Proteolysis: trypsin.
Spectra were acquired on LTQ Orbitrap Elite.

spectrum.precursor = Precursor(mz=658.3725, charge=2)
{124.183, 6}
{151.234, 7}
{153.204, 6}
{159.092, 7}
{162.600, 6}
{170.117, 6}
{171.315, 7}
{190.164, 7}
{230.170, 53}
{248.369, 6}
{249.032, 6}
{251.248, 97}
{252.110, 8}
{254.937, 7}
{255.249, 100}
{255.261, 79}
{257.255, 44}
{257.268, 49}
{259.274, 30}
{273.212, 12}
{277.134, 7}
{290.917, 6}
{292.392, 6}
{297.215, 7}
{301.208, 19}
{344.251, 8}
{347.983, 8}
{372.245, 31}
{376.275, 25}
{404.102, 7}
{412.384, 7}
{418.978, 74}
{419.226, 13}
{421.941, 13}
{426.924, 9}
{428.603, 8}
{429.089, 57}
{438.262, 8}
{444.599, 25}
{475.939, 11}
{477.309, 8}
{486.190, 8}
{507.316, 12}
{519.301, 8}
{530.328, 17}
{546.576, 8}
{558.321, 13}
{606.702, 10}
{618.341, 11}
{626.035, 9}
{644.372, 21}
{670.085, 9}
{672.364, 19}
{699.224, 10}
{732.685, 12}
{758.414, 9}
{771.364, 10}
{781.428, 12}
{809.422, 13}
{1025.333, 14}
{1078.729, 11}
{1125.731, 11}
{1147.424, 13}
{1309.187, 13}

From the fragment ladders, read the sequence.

Charge 2+ and m/z 658.3725 put the neutral mass of the precursor at 1314.730 Da.

y fragments, read from the C-terminus, starting with one water and one proton (19.018):
y1 376.275: +357.257 = K(+229.16)
y2 507.316: +131.041 = M
y3 644.372: +137.056 = H
y4 758.414: +114.042 = N
End of the y ladder to MH+: 557.32 = unidentified residues

From the N-terminus, the b series, with one proton (1.007) as its origin:
b1 301.208: +300.201 = A with the terminal +229.16
b2 372.245: +71.037 = A
b3 558.321: +186.076 = W
b4 672.364: +114.043 = N
b5 809.422: +137.058 = H
The gap from the last b ion to the whole peptide (MH+, less water) is 488.31, which corresponds to possibly K(+229.16) + M

The matched peptide is (tmt)-AAWNHMK(tmt), calculated mass 1314.727 Da.

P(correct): 0.99
Peak annotations: 376.275 y1, 507.316 y2, 644.372 y3, 758.414 y4, 301.208 b1, 372.245 b2, 558.321 b3, 672.364 b4, 809.422 b5, 273.212 a1, 344.251 a2, 530.328 a3, 781.428 a5, 159.092 immonium W, 230.170 tag ion